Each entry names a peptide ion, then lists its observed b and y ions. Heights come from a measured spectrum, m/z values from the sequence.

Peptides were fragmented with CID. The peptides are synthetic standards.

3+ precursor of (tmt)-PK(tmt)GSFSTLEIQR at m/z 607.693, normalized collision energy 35
175.119 20 y1
303.178 10 y2
342.744 50 b2++
371.255 40 b3++
414.771 110 b4++
416.262 240 y3
488.305 100 b5++
531.821 80 b6++
540.788 20 y9++
545.304 40 y4
582.345 140 b7++
638.887 190 b8++
658.388 50 y5
703.408 999 b9++
741.502 10 b3
747.927 40 y11++
759.436 160 y6
823.980 250 b11++
828.534 10 b4
846.468 90 y7
993.536 40 y8
1080.568 20 y9
1137.590 20 y10

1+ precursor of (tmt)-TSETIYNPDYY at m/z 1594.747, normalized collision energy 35
547.292 90 b3
557.224 10 y4
648.340 190 b4
761.424 320 b5
924.488 400 b6
1038.531 999 b7
1135.583 70 b8
1250.610 679 b9
1413.674 350 b10

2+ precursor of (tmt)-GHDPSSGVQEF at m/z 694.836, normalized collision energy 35
362.185 10 b5++
405.701 90 b6++
423.187 40 y3
424.251 60 b2
434.212 120 b7++
483.746 180 b8++
539.278 410 b3
547.775 589 b9++
579.277 10 y5
612.296 999 b10++
636.330 20 b4
666.309 30 y6
723.362 80 b5
810.394 60 b6
850.394 180 y8
867.416 60 b7
965.421 40 y9
966.484 390 b8
1094.543 70 b9

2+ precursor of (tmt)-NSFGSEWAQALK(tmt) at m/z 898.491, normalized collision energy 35
344.213 230 b1
376.276 719 y1
431.245 280 b2
489.360 490 y2
560.397 629 y3
578.314 280 b3
635.335 230 b4
688.456 420 y4
722.367 280 b5
759.493 689 y5
851.410 999 b6
945.572 849 y6
1037.489 529 b7
1074.615 230 y7
1108.526 549 b8
1161.646 200 y8
1218.668 569 y9
1236.585 549 b9
1307.622 509 b10
1365.736 260 y10
1420.706 450 b11
1452.768 260 y11

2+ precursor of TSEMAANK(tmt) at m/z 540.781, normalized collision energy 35
189.087 10 b2
316.700 10 y4++
318.130 170 b3
376.276 509 y1
382.220 50 y5++
446.742 330 y6++
449.170 190 b4
490.319 999 y2
520.207 569 b5
561.356 899 y3
591.244 310 b6
632.393 500 y4
705.287 130 b7
763.433 200 y5
892.476 30 y6

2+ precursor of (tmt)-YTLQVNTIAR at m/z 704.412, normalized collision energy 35
246.156 30 y2
359.240 50 y3
393.234 470 b1
457.775 20 y8++
460.288 90 y4
494.281 370 b2
508.298 60 y9++
574.331 200 y5
607.365 300 b3
673.399 470 y6
735.424 649 b4
801.458 430 y7
834.492 460 b5
914.542 509 y8
948.535 230 b6
1015.589 999 y9
1049.583 320 b7
1162.667 210 b8
1233.704 360 b9

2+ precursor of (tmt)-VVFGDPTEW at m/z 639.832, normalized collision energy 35
205.097 190 y1
329.239 30 b1
334.140 20 y2
428.307 80 b2
532.240 180 y4
575.375 60 b3
632.397 20 b4
647.267 10 y5
704.289 30 y6
747.424 280 b5
844.477 20 b6
851.357 70 y7
945.524 80 b7
950.425 30 y8
1074.567 999 b8